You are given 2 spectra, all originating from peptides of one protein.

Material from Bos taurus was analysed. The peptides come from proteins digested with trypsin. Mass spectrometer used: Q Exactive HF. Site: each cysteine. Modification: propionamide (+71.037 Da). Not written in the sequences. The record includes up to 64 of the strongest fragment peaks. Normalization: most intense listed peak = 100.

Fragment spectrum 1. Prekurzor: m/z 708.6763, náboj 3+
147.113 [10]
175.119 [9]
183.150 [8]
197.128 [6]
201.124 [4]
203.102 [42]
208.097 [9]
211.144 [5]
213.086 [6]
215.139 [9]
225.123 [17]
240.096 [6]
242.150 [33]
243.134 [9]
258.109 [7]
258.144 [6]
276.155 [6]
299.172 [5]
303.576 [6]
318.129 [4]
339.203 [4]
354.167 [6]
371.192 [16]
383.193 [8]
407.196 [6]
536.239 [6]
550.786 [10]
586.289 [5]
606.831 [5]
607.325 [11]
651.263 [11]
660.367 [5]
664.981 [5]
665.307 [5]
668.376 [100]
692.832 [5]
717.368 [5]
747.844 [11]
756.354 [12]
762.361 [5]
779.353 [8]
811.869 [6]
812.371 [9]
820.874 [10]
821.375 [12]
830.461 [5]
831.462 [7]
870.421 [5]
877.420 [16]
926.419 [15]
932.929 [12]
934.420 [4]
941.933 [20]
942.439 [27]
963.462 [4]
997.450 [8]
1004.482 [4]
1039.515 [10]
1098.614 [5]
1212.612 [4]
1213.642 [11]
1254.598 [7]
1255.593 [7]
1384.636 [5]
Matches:
1. LQELEQENTLFKDEMEK | secure
Peak annotations: 147.113 = y1; 225.123 = b2-NH3; 242.150 = b2; 258.144 = y2-H2O; 276.155 = y2; 354.167 = b3-NH3; 371.192 = b3; 407.196 = y3; 536.239 = y4; 651.263 = y5; 747.844 = y12-NH3^2; 756.354 = y12^2; 779.353 = y6; 811.869 = y13-H2O^2; 812.371 = y13-NH3^2; 820.874 = y13^2; 821.375 = y13^2 M+1; 870.421 = b7; 877.420 = y14^2; 926.419 = y7; 932.929 = y15-H2O^2; 941.933 = y15^2; 942.439 = y15^2 M+1; 997.450 = y16-NH3^2; 1039.515 = y8; 1254.598 = y10; 1255.593 = y10 M+1

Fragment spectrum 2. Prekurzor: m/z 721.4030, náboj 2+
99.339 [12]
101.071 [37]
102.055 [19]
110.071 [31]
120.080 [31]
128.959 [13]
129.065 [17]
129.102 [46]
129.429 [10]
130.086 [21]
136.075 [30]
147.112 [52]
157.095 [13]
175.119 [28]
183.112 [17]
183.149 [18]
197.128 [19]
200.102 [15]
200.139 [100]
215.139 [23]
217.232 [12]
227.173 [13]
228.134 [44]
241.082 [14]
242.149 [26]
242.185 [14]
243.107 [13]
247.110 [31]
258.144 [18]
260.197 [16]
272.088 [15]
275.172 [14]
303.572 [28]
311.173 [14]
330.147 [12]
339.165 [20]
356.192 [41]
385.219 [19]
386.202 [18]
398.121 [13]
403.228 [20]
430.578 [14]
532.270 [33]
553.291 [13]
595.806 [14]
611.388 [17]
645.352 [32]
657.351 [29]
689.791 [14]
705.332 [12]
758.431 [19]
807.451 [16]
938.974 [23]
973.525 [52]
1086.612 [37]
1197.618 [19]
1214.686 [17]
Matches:
1. NIQLSQLLEQQK | secure
Peak annotations: 101.071 = Q immonium; 102.055 = E immonium; 129.102 = y1-H2O; 130.086 = y1-NH3; 147.112 = y1; 200.139 = a2; 227.173 = int. LL; 228.134 = b2; 242.149 = int. IQ; 258.144 = y2-NH3; 275.172 = y2; 339.165 = b3-NH3; 356.192 = b3; 385.219 = y3-H2O; 386.202 = y3-NH3; 403.228 = y3; 532.270 = y4; 645.352 = y5; 758.431 = y6; 973.525 = y8; 1086.612 = y9; 1214.686 = y10

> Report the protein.
A-kinase anchoring protein 9 (AKAP9, A0A3Q1MK49).